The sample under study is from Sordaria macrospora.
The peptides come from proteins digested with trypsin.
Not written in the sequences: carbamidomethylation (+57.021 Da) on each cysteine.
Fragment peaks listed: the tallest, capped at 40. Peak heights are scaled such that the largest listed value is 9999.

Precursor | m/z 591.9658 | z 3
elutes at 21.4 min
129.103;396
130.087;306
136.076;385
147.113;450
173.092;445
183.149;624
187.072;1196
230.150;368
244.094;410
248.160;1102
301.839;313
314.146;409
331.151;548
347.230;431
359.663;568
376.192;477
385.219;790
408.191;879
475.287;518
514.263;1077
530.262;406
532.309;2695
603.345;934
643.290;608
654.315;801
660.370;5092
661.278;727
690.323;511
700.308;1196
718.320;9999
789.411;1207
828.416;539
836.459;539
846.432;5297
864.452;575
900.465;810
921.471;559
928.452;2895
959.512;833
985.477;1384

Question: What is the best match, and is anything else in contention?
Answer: RVEEM[Oxidation]GPLGEGAGGAVTK
Probability correct: 99%

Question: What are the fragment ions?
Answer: {"b6": 718.32, "y10": 846.43, "y8": 660.37, "b8": 928.45, "y6": 532.31, "b9": 985.48, "y9": 789.41, "internal GE": 187.07, "b6-18": 700.31, "y2": 248.16, "b4": 514.26, "y7": 603.35, "b7^2": 408.19, "y11": 959.51, "a8": 900.47, "b3": 385.22, "b5-18": 643.29, "b8-64": 864.45, "b6^2": 359.66, "b5^2": 331.15, "y10-18": 828.42, "y5": 475.29, "a6": 690.32, "y1": 147.11, "y3": 347.23, "internal GEG": 244.09, "y1-18": 129.10, "y2-18": 230.15, "y1-17": 130.09}

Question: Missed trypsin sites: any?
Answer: After R1; 1 in total.

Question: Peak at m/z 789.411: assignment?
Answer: The m/z 789.411 peak is y9, meaning the last 9 residues (EGAGGAVTK), charge 1+.

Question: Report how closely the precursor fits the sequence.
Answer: Calculation gives m/z 591.9648, hence an error of +1.6 ppm.